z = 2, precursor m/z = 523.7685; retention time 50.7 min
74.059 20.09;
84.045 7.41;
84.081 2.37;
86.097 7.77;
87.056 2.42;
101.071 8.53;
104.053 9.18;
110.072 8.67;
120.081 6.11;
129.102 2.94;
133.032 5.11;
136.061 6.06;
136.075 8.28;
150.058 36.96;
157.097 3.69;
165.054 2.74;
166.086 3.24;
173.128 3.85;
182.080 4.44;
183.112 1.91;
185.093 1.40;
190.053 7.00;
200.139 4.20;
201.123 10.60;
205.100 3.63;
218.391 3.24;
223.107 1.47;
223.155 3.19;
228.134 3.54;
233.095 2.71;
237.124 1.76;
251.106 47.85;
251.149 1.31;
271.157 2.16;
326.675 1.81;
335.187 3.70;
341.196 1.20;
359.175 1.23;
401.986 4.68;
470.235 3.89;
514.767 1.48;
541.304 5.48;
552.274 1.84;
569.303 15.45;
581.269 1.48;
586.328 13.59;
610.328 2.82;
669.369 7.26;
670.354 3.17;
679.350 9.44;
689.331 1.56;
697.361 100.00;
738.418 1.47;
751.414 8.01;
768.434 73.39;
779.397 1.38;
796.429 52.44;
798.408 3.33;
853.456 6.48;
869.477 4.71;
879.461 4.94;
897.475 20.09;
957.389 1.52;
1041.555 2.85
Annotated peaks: 74.059 (immonium T); 84.045 (immonium E-H2O); 101.071 (immonium Q); 104.053 (immonium M); 150.058 (y1); 157.097 (a2); 173.128 (internal VT-CO); 183.112 (internal VT-H2O); 185.093 (b2); 200.139 (internal VQ-CO); 201.123 (internal VT); 228.134 (internal VQ); 233.095 (y2-H2O); 251.106 (y2); 341.196 (b3); 470.235 (b4); 514.767 (precursor-H2O(2+)); 541.304 (a5); 552.274 (b5-NH3); 569.303 (b5); 610.328 (internal PREVQ); 669.369 (a6); 679.350 (b6-H2O); 697.361 (b6); 768.434 (a7); 779.397 (b7-NH3); 796.429 (b7); 869.477 (a8); 879.461 (b8-H2O); 897.475 (b8)
Interpretation: SPREVQVTM - 99%
Modifications: none
Chemical formula: C43H75N13O15S
Calculated monoisotopic mass: 1045.5226 Da
Mass error: -0.2 ppm
Bonds covered: 7 of 8
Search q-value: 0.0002
Protein: Growth/differentiation factor 15 (GDF15, Q99988)
Location: 231-239
Species: Homo sapiens
Measured neutral mass: 1045.522 Da

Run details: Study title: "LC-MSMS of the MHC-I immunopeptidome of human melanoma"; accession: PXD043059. Sampled organism(s): Homo sapiens. The sample: extract: MHC class I immunoprecipitated peptides. Prep note: protease digestion skipped. Data acquired on orbitrap.